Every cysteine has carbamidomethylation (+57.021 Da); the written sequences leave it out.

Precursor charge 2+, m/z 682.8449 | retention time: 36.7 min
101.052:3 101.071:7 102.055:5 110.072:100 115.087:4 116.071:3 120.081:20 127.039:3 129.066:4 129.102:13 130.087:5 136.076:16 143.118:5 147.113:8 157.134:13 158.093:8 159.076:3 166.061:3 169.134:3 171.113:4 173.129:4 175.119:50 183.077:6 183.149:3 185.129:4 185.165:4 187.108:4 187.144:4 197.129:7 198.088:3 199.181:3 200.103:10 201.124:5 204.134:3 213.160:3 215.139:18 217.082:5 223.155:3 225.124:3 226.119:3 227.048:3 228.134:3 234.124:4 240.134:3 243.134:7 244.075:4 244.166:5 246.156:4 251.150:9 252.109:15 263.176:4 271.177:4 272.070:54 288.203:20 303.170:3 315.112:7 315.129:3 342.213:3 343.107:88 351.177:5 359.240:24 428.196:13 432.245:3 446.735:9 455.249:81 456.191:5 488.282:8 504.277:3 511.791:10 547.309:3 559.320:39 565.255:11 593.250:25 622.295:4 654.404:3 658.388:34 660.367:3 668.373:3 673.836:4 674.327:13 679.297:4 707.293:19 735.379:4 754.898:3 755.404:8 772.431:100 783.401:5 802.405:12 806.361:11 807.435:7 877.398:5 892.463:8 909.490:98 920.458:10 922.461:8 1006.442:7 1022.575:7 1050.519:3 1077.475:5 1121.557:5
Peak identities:
mz,ion
175.119,y1
288.203,y2
359.240,y3
488.282,y4
559.320,y5
658.388,y6
772.431,y7
909.490,y8
455.249,y8++
1022.575,y9
511.791,y9++
547.309,y10++
272.070,b2
343.107,b3
456.191,b4
593.250,b5
707.293,b6
806.361,b7
877.398,b8
1006.442,b9
1077.475,b10
158.093,y1-NH3
271.177,y2-NH3
342.213,y3-NH3
755.404,y7-NH3
892.463,y8-NH3
446.735,y8-NH3++
244.075,a2
315.112,a3
428.196,a4
565.255,a5
679.297,a6
673.836,parent-H2O++
674.327,parent-NH3++
143.118,VA-CO internal
157.134,AI-CO internal
171.113,VA internal
183.077,Q[-17.0265]A internal
185.129,AI internal
223.155,IH-CO internal
251.150,IH internal
252.109,HN internal
351.177,HNV internal
102.055,Imm-E
110.072,Imm-H
Assignment: CQ[-17.0265]AIHNVAEAIR, probability 0.90
Theoretical neutral mass: 1363.6667 Da
Bonds covered: 10 of 11
Residues whose order the peaks leave open: C1-Q2

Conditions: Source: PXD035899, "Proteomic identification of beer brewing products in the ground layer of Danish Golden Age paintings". Recorded for this sample: material: painting ground layer (canvas). Digestion of the proteins employed trypsin. Peptides were fragmented with HCD and the spectra were recorded on Q Exactive HF.